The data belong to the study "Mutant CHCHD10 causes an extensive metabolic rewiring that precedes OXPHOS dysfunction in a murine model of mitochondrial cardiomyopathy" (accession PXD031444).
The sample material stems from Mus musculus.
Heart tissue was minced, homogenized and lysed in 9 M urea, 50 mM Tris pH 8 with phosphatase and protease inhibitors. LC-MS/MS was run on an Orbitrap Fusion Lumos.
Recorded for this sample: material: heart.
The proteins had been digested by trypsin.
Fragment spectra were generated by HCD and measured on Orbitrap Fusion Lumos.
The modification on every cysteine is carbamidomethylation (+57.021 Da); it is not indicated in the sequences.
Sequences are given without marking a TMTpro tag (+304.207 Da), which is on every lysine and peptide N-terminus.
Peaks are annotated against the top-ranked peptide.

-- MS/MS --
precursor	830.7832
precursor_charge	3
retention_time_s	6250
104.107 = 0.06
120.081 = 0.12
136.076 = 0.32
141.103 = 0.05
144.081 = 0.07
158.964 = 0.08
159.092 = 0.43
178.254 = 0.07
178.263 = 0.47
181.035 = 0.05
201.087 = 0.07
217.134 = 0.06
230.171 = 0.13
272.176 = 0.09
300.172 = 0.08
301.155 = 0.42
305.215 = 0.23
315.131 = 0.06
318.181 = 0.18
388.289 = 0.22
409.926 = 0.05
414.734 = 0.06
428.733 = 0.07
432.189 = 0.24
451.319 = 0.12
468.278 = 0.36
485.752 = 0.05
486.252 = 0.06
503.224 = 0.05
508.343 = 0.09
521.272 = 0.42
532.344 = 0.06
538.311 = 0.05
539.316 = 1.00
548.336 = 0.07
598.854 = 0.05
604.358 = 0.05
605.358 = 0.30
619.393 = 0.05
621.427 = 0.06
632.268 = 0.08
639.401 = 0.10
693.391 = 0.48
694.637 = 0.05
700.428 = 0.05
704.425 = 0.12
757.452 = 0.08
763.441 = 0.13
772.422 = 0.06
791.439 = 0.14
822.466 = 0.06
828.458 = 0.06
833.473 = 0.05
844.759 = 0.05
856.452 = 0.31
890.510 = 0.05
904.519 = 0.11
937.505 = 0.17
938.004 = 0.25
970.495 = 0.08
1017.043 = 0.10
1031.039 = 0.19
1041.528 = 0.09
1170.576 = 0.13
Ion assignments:
318.181	y2 +WL
468.278	b1 +Y
539.316	b2 +A
693.391	b4 +PG
856.452	b5 +Y
970.495	b6 +N
1041.528	b7 +A
1170.576	b8 +E
937.505	b12 2+
300.172	y2-H2O
828.458	a5
315.131	NAE internal
432.189	PGYN internal
486.252	WIW internal
503.224	PGYNA internal
605.358	GDK internal
632.268	PGYNAE internal
704.425	VGDK internal
791.439	GDKW internal
136.076	imm(Y)
159.092	imm(W)
305.215	whole tag
938.004	b12 2+ isotope
Rank 1: YAPGYNAEVGDKWIWL [99%]
PTMs: only the fixed ones | Elemental formula: C107[13C]14H174N22[15N]4O30 | Calculated monoisotopic mass: 2489.3240 Da | Precursor error: +1.5 ppm | Matched intensity: 55% | Bonds covered: 9 of 15 | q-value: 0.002 | Taxon: Mus musculus | Observed mass: 2489.328 Da